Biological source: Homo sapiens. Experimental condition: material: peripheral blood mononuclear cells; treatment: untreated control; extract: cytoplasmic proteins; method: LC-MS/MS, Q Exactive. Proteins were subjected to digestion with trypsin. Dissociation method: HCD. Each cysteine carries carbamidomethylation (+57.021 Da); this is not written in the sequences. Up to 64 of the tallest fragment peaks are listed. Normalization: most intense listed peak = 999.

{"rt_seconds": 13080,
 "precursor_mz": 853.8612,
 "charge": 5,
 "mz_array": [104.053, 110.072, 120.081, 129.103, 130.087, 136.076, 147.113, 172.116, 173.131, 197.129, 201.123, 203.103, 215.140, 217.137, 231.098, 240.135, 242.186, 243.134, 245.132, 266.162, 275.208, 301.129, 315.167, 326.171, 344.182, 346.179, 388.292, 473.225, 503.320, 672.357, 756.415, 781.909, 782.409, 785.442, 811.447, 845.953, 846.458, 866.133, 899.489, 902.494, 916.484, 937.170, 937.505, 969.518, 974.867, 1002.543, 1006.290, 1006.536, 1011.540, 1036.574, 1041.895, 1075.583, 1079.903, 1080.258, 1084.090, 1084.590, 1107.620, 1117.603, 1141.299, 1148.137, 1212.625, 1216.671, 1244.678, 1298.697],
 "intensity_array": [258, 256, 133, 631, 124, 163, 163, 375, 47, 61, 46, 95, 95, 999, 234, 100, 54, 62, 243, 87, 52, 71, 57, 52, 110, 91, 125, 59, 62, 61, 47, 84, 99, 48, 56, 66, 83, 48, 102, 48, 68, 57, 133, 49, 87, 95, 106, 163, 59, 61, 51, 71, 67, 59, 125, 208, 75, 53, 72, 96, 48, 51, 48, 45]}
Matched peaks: y1 (147.11); y2 (275.21); y3 (388.29); y4 (503.32); y7 (937.51); y8 (1036.57); y9 (1107.62); y10 (1244.68); y13 2+ (781.91); y14 2+ (845.95); y15 2+ (902.49); y18 2+ (1084.09); y19 2+ (1148.14); y20 2+ (1216.67); y20 3+ (811.45); y23 3+ (937.17); y24 3+ (974.87); b2 (245.13); b3 (346.18); b8 (916.48); b12 2+ (672.36); y1-H2O (129.10); y1-NH3 (130.09); y18-NH3 2+ (1075.58); b11-H2O (1212.63); a2 (217.14); int LT-H2O (197.13); int SI (201.12); int TE-CO (203.10); int LT (215.14); int TE (231.10); int IK (242.19); int EL (243.13); int HK (266.16); int YH (301.13); int LNS (315.17); int LTE-H2O (326.17); int LTE (344.18); int TELE (473.23); Imm-M (104.05); Imm-H (110.07); Imm-F (120.08); Imm-Y (136.08); y13 2+ iso1 (782.41); y14 2+ iso1 (846.46); y18 2+ iso1 (1084.59)
First choice: MLTELEKALNSIIDVYHKYSLIKGNFHAVYRDDLKK
Confidence in the match: 99%
Molecular formula: C195H310N50O55S | Share of listed intensity explained: 79% | Bond coverage: 19 of 35 | Species: Homo sapiens | Neutral mass: 4264.270 Da